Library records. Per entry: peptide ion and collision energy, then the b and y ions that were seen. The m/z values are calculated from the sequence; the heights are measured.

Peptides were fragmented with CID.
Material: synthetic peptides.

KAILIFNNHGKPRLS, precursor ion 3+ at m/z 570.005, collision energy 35
200.139	2% = b2
313.223	4% = b3
397.735	5% = y7 2+
426.307	5% = b4
454.757	4% = y8 2+
472.288	17% = y4
511.778	5% = y9 2+
526.306	4% = b9 2+
539.392	6% = b5
554.817	2% = b10 2+
585.312	15% = y10 2+
600.383	3% = y5
618.864	4% = b11 2+
641.854	40% = y11 2+
657.404	14% = y6
686.460	1% = b6
698.396	33% = y12 2+
745.441	2% = b13 2+
754.938	67% = y13 2+
790.457	100% = y14 2+
794.463	3% = y7
800.503	1% = b7
801.983	2% = b14 2+
908.506	1% = y8
914.546	2% = b8
1108.626	2% = b10

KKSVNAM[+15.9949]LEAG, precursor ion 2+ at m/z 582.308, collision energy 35
257.197	2% = b2
276.119	3% = y3
344.229	1% = b3
388.210	2% = b7 2+
389.203	3% = y4
443.298	8% = b4
444.752	2% = b8 2+
509.273	99% = b9 2+
518.261	3% = y10 2+
536.238	23% = y5
544.792	100% = b10 2+
557.341	8% = b5
628.378	10% = b6
721.319	3% = y7
775.413	7% = b7
888.497	14% = b8
907.419	3% = y9
1017.540	8% = b9
1035.514	4% = y10

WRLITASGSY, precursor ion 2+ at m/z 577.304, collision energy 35
182.081	15% = y1
269.113	19% = y2
326.135	19% = y3
343.188	11% = b2
413.167	26% = y4
414.740	7% = b7 2+
443.251	7% = b8 2+
456.272	7% = b3
484.204	26% = y5
486.767	44% = b9 2+
569.356	100% = b4
585.251	11% = y6
670.404	30% = b5
698.336	15% = y7
741.441	56% = b6
811.420	11% = y8
828.473	44% = b7
885.494	30% = b8
972.526	56% = b9

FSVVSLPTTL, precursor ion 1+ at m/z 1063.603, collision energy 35
431.250	100% = y4
433.245	4% = b4
520.277	2% = b5
544.334	14% = y5
631.366	17% = y6
633.361	74% = b6
730.435	11% = y7
829.503	6% = y8
831.461	9% = b8
916.535	9% = y9
932.509	28% = b9